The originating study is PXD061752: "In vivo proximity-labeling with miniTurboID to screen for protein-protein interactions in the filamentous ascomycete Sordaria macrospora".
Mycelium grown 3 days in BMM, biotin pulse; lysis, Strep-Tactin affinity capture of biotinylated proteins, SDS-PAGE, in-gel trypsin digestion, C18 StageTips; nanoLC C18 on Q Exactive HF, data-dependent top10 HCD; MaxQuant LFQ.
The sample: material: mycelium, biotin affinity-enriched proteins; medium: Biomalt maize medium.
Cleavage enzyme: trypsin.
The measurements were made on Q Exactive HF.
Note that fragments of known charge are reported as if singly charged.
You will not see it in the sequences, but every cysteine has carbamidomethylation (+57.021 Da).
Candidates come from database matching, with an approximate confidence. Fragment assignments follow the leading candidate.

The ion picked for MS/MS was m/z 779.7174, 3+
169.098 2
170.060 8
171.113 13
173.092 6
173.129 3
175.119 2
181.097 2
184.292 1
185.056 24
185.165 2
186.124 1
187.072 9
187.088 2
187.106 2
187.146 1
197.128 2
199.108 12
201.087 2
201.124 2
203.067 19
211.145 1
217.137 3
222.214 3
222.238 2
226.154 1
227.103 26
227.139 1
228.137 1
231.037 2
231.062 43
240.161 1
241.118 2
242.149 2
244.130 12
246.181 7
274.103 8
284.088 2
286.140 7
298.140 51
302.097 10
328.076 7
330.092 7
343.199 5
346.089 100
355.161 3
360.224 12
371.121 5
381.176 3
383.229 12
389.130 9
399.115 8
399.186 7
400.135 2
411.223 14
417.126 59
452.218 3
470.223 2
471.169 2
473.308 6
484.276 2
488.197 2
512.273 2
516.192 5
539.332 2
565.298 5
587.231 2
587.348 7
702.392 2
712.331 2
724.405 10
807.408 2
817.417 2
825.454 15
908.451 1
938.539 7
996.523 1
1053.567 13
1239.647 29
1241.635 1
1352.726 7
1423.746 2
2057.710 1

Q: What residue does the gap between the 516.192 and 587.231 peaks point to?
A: Peak-to-peak difference 71.039; matches alanine (A), residue mass 71.037.

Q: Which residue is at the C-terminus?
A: K, lysine.

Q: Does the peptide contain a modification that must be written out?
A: Nope.

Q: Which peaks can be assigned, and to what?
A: 246.18 y2 +VK | 360.22 y3 +N | 473.31 y4 +I | 587.35 y5 +N | 724.41 y6 +H | 825.45 y7 +T | 938.54 y8 +L | 1053.57 y9 +D | 1239.65 y10 +W | 1352.73 y11 +I | 1423.75 y12 +A | 996.52 y18^2 | 231.06 b2 +DD | 346.09 b3 +D | 417.13 b4 +A | 516.19 b5 +V | 587.23 b6 +A | 343.20 y3-NH3 | 328.08 b3-H2O | 399.12 b4-H2O | 203.07 a2 | 389.13 a4 | 488.20 a5 | 171.11 int. AV | 173.09 int. AT | 181.10 int. TP-H2O | 187.07 int. DA | 199.11 int. TP | 201.09 int. EA | 227.10 int. PE | 242.15 int. AVA | 286.14 int. DAV | 298.14 int. PEA | 302.10 int. DDA | 399.19 int. ATPE | 411.22 int. PEAI | 712.33 int. PEAIWD

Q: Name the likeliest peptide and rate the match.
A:
- DDDAVATPEAIWDLTHNINVK	very high, 99%

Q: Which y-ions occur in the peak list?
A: y2, y3, y4, y5, y6, y7, y8, y9, y10, y11, y12 and y18.

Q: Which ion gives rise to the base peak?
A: What appears at m/z 346.089 is b3, namely the first 3 residues (DDD), charge 1+.

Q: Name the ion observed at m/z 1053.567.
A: Peak at m/z 1053.567, assigned y9: the last 9 residues (DLTHNINVK), charge 1+.